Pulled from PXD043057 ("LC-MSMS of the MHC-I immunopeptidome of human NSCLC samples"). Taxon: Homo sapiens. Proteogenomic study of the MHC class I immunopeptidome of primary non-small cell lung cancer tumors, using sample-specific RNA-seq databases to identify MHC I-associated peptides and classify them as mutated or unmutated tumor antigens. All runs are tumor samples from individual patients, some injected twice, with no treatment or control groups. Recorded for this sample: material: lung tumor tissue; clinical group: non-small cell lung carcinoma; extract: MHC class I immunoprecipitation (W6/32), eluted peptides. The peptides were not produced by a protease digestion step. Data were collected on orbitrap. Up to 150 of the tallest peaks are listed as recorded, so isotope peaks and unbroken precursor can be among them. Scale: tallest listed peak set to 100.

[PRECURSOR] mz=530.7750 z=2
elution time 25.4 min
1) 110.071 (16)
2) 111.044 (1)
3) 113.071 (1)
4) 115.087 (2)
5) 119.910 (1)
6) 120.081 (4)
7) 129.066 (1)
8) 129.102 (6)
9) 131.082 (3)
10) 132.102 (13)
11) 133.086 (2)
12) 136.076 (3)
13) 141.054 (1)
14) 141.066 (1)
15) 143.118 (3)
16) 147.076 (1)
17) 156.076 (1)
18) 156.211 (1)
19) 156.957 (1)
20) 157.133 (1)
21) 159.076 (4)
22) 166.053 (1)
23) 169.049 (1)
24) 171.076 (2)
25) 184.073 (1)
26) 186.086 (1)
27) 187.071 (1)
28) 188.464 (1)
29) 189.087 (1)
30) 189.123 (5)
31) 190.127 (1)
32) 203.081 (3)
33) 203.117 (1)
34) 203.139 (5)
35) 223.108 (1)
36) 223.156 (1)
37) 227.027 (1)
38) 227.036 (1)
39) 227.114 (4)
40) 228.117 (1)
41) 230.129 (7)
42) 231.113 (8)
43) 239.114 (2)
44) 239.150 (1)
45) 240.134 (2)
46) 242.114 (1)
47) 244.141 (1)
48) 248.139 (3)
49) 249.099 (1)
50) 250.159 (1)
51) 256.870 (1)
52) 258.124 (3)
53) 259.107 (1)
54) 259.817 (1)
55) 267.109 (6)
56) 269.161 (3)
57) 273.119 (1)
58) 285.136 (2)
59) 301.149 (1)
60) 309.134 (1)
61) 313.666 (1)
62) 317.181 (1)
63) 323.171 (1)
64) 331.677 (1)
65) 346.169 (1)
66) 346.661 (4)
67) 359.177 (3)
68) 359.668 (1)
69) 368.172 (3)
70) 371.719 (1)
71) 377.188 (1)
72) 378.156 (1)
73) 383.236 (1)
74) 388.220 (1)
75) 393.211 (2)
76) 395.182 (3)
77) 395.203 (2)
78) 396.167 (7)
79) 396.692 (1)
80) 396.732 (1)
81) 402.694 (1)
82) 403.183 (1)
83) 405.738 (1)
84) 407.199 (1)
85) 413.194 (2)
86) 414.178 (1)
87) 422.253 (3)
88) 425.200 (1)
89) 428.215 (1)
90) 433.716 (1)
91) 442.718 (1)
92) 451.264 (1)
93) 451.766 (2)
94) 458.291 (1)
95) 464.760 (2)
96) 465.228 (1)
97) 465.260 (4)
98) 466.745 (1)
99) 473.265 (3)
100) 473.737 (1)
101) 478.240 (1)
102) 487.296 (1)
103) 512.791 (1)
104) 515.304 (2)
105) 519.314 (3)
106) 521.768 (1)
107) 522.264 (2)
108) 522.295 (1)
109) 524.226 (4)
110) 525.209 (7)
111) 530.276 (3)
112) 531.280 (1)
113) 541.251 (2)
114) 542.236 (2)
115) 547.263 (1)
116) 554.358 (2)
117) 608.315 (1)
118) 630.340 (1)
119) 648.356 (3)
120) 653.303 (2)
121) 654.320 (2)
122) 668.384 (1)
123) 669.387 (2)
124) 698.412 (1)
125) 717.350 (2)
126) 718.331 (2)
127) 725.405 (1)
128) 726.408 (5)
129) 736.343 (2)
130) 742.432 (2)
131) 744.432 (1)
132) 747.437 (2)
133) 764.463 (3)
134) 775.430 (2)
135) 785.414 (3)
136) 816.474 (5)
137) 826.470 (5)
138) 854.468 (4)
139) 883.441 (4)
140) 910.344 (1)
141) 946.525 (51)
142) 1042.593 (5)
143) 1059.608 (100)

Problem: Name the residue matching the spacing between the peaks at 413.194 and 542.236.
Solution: Taking the difference yields 129.042, in agreement with glutamate (E), residue mass 129.043.

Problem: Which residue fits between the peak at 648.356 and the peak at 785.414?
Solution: The residue matching the gap of 137.058 is histidine (H), residue mass 137.059.

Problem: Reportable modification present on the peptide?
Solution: None to report.

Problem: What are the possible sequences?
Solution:
* QFHEKTSAL 99%

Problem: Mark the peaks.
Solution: y(1) 132.102, y(2) 203.139, y(5) 519.314, y(6) 648.356, y(7) 785.414, y(7)(2+) 393.211, y(8)(2+) 466.745, b(3) 413.194, b(4) 542.236, b(8)(2+) 465.228, y(6)-H2O 630.340, b(2)-H2O 258.124, b(2)-NH3 259.107, b(3)-H2O 395.182, b(3)-NH3 396.167, b(4)-H2O 524.226, b(4)-NH3 525.209, b(5)-NH3 653.303, b(6)-H2O(2+) 377.188, a(2) 248.139, parent-H2O(2+) 521.768, parent-NH3(2+) 522.264, internal KTS 317.181, internal KTSA 388.220, internal HEK 395.203, internal FHE 414.178, immonium H 110.071, immonium F 120.081

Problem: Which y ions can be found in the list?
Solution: y1, y2, y5, y6, y7 and y8.

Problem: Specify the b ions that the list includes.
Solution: b3, b4 and b8.

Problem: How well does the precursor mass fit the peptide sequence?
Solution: With a calculated m/z of 530.7747, the error comes to +0.5 ppm.